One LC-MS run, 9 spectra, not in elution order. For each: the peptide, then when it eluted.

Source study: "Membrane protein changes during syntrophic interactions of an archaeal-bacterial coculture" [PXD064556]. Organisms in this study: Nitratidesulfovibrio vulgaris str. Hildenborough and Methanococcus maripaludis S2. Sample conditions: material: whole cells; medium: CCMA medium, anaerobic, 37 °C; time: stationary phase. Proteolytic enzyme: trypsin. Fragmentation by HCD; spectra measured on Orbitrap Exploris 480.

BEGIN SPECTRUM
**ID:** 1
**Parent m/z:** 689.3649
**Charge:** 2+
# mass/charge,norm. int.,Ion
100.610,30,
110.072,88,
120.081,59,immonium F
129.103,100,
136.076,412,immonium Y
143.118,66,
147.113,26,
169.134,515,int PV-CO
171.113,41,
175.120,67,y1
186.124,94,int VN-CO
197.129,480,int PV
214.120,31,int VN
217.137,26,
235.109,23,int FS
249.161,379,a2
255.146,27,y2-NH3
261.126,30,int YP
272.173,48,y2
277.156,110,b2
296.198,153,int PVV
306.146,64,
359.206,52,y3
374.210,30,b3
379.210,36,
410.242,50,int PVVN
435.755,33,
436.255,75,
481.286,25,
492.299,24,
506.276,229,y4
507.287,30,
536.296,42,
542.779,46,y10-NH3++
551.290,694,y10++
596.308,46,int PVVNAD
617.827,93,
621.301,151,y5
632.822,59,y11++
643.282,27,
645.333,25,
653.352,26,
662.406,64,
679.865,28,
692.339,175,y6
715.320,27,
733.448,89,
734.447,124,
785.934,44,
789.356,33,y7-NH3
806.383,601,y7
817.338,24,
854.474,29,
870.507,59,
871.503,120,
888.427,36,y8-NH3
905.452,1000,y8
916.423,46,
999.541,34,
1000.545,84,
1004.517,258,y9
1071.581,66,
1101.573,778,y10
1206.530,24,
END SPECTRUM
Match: LYPVVNADFSPR, probability 99%
RT (min): 29.2

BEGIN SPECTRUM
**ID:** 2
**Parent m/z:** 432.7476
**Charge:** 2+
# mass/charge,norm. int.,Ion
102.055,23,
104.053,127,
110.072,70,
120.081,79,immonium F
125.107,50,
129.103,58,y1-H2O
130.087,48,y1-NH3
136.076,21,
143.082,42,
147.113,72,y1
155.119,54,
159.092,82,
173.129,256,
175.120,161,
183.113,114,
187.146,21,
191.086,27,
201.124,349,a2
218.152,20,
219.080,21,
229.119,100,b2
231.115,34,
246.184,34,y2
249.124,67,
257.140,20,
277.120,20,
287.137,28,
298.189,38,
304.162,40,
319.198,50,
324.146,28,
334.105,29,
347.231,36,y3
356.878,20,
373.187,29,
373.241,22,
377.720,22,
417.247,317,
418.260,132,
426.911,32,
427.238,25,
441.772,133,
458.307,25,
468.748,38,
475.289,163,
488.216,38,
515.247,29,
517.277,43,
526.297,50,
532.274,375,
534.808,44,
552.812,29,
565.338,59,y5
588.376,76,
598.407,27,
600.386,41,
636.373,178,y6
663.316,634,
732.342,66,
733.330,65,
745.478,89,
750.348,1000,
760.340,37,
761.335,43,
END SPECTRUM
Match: LDAFATVK, probability 98%
Likely interfering peptide: LSMDLER [z=2] - 175.120 = y1; 304.162 = y2; 417.247 = y3; 532.274 = y4; 663.316 = y5; 750.348 = y6
RT (min): 21.0

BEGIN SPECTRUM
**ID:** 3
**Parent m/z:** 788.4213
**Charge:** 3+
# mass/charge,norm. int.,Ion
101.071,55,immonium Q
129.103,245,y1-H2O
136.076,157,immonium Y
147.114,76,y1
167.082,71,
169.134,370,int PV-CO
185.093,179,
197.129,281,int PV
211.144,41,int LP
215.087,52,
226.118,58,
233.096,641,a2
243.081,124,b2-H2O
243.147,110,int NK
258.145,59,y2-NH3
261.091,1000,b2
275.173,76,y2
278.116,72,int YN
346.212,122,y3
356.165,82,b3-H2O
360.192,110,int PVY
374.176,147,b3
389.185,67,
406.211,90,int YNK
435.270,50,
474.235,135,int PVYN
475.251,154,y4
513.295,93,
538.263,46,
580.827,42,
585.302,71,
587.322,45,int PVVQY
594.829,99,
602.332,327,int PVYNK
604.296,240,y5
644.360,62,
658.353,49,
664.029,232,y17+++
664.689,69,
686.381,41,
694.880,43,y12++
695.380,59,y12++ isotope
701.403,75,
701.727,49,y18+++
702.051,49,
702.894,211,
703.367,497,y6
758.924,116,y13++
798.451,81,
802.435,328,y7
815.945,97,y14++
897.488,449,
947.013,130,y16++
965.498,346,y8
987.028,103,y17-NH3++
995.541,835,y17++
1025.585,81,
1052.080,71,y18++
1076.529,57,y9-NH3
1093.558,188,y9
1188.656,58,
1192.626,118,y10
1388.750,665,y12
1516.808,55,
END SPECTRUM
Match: EMLPVYNKPVVQYVVEEAQK, probability 99%
RT (min): 34.4

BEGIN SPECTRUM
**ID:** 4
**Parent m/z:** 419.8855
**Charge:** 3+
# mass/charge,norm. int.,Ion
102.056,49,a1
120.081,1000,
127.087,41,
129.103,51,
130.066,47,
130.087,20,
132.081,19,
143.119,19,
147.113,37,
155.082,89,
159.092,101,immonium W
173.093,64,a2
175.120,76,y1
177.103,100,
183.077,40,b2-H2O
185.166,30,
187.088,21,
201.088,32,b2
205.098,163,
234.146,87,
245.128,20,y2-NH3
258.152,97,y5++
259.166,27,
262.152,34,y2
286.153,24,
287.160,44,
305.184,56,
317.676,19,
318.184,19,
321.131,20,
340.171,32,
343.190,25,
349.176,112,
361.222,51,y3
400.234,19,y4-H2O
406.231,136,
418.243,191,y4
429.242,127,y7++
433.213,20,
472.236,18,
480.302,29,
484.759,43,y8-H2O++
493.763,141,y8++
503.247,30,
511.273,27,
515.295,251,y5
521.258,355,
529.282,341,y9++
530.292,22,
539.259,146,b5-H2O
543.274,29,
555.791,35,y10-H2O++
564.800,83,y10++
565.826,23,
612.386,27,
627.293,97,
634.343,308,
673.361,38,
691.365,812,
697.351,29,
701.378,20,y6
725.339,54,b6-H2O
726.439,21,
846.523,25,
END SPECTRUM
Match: EAAERWPGVSR, probability 99%
Likely interfering peptide: FGIDTASK [z=2] - 147.113 = y1; 205.098 = b2; 234.146 = y2; 305.184 = y3; 318.184 = b3; 406.231 = y4; 433.213 = b4; 521.258 = y5; 634.343 = y6; 691.365 = y7
RT (min): 16.3

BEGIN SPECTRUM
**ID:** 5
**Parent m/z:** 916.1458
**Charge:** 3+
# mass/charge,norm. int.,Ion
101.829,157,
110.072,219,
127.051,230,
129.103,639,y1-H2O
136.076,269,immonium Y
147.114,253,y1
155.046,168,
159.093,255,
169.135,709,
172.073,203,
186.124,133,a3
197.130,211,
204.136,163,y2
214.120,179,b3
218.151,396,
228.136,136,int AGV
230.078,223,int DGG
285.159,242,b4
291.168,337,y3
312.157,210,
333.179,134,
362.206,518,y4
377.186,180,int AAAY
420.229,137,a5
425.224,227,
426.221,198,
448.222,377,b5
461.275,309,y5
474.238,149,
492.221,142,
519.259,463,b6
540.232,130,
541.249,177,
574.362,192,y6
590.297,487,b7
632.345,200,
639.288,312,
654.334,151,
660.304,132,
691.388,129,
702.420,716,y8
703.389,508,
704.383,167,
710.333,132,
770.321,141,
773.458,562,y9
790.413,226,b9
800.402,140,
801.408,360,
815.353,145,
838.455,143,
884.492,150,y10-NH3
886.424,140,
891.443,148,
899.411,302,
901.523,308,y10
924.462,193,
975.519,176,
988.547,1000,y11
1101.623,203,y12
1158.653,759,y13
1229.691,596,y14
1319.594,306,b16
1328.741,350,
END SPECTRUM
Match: AAAAYAALSGDDGGAGVVAGISQAGALVASGK, probability 99%
RT (min): 40.7

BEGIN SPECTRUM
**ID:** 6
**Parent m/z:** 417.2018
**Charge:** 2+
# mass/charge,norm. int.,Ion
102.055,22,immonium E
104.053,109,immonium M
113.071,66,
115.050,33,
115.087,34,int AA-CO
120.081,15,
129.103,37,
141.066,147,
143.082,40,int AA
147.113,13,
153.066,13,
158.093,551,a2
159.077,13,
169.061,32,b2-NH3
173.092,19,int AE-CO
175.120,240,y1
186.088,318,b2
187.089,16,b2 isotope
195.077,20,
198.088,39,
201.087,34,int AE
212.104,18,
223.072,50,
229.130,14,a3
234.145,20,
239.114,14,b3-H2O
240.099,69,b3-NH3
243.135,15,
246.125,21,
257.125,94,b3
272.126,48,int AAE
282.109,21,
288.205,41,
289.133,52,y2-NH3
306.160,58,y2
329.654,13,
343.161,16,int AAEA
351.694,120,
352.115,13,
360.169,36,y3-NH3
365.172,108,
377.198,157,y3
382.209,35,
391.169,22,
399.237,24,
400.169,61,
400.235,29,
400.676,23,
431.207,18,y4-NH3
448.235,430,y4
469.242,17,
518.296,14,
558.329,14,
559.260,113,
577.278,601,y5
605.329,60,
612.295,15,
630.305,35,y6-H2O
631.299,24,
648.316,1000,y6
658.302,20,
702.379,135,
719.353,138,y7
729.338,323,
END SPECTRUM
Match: NAAEAAMR, probability 99%
RT (min): 9.2

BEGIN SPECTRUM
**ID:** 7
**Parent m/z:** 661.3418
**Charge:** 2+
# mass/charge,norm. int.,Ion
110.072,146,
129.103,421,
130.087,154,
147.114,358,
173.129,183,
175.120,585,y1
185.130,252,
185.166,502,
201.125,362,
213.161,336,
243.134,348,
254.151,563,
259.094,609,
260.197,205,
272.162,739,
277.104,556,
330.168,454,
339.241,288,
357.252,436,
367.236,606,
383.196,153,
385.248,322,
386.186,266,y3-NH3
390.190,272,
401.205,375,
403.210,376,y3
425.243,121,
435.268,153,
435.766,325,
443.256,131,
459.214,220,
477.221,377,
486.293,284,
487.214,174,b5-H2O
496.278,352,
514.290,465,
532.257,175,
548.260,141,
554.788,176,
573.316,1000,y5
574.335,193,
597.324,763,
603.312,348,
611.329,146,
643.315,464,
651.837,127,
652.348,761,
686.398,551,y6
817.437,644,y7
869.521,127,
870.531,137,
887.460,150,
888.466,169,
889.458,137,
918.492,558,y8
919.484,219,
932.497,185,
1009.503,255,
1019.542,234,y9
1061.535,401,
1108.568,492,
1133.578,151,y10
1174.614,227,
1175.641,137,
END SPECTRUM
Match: STNTTMIGINNR, probability 90%
Likely interfering peptide: VIVGYREDELK [z=2] - 147.114 = y1; 213.161 = b2; 260.197 = y2; 932.497 = b8; 1009.503 = y8; 1061.535 = b9; 1108.568 = y9; 1174.614 = b10
RT (min): 18.0

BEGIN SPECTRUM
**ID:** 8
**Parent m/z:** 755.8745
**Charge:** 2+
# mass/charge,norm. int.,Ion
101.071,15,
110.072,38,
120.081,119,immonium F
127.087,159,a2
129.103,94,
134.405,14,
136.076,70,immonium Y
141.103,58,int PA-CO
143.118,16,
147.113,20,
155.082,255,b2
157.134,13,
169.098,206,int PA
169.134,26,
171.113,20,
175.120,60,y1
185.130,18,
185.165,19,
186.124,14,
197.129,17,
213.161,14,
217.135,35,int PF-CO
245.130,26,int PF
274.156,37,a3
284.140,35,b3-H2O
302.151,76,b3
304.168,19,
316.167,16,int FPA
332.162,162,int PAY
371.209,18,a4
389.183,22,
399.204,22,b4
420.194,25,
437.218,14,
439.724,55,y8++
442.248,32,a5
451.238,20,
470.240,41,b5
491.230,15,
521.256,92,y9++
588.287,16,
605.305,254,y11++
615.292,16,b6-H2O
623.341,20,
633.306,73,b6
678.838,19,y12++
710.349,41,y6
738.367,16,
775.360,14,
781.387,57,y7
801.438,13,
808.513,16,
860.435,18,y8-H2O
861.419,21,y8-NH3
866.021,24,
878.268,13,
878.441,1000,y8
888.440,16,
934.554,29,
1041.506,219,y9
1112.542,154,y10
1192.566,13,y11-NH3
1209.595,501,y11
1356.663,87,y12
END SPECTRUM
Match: GPFPAYPASTFAER, probability 99%
RT (min): 30.4

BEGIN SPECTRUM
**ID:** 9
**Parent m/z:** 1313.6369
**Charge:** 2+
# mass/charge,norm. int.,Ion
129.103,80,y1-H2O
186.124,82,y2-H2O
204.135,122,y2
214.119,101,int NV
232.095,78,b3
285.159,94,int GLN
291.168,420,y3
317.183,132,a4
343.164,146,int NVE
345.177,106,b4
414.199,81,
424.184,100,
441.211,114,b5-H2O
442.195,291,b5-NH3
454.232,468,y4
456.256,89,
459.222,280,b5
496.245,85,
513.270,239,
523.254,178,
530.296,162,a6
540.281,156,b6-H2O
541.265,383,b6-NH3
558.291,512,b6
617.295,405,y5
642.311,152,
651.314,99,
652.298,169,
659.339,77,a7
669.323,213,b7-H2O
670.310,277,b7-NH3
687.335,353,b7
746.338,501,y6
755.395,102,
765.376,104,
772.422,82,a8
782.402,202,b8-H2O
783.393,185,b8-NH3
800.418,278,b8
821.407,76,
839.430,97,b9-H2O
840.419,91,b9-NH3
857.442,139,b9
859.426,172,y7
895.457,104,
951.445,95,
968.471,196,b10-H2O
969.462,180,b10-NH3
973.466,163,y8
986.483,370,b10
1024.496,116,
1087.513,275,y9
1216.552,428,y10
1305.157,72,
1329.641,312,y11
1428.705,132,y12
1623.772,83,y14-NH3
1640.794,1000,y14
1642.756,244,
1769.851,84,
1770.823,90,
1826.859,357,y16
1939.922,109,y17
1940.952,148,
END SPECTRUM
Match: SSGLNVELGEPDVIENNIEYYSGK, probability 99%
RT (min): 39.9